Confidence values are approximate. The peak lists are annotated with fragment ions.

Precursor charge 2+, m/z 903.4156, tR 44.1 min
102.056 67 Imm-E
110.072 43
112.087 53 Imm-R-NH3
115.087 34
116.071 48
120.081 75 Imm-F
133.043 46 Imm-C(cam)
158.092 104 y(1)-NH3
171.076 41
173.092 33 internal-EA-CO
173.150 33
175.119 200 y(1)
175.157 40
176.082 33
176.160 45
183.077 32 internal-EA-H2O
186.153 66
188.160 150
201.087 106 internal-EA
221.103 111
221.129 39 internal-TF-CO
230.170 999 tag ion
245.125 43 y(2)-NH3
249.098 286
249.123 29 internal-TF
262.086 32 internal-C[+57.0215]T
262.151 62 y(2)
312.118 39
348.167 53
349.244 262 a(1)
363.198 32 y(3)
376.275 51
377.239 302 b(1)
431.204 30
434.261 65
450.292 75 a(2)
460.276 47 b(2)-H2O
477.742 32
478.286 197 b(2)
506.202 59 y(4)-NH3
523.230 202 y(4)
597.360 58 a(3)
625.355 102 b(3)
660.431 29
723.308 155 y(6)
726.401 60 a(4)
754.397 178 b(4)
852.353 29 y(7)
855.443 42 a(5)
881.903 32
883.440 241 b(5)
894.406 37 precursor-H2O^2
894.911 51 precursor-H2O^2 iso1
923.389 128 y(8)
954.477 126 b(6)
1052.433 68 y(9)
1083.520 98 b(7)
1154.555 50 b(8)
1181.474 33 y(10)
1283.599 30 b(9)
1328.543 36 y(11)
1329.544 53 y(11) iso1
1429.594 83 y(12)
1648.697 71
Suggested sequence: [+229.1629]-FTFEEAEAEC[+57.0215]TSR - confident
Modified residues: a TMT 6/10/11-plex tag on the N-terminus and carbamidomethylation on C10 | Calculated mass: 1804.8141 Da | Source protein: Versican core protein (Vcan, Q62059) | Position in protein: 261-273 | Stretches of unproven order: none

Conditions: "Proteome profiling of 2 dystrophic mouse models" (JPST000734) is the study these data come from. Derived from Mus musculus. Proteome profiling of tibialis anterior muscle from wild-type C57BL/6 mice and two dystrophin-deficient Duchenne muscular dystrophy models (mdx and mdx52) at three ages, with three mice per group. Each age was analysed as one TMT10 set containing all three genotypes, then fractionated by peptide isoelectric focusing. Conditions of this sample: strain: C57BL/6 background; material: tibialis anterior muscle; health: mixed: healthy and Duchenne muscular dystrophy models; multiplexed genotypes: wild type, mdx, mdx52 (3 mice each); fraction: IEF fraction 24. Cleavage enzyme: trypsin. Instrument used: Q Exactive. Fragmentation used: HCD.